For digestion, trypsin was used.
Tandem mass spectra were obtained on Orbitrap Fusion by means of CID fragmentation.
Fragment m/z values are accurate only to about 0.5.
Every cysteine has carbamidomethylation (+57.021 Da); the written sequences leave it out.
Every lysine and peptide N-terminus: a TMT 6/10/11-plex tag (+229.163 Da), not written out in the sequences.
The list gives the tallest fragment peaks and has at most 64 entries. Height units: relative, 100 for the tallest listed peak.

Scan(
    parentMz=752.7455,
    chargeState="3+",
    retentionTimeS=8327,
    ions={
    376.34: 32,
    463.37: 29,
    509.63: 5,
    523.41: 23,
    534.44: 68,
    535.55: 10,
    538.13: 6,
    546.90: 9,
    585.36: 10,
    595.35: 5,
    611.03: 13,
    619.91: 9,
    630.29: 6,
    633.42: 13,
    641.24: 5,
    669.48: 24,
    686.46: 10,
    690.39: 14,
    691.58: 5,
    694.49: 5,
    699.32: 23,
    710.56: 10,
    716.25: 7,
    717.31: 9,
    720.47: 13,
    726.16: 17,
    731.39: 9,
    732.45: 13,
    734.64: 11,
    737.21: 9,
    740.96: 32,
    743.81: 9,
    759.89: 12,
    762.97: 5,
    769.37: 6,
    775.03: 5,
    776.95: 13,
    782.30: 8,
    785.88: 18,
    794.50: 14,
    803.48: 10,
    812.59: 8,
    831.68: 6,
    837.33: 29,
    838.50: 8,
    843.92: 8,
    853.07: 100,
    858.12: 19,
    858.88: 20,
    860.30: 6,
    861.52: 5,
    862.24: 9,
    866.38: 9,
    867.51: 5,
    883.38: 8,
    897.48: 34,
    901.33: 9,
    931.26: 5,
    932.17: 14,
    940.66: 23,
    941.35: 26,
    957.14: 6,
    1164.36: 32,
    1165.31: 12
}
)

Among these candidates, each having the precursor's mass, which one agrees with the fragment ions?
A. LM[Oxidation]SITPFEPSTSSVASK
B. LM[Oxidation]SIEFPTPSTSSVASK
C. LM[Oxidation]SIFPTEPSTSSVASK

Answer: C, LM[Oxidation]SIFPTEPSTSSVASK.

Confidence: near certain, 99%
Peak annotations: 376.34 -> y1+; 463.37 -> y2+; 534.44 -> y3+; 535.55 -> y3+ isotope; 546.90 -> y9++; 633.42 -> y4+; 690.39 -> b4+; 691.58 -> b4+ isotope; 710.56 -> y12++; 720.47 -> y5+; 759.89 -> b12-H2O++; 775.03 -> y13-H2O++; 803.48 -> b13-H2O++; 812.59 -> b13++; 853.07 -> b14-H2O++; 862.24 -> b14++; 897.48 -> b15++; 932.17 -> b16-H2O++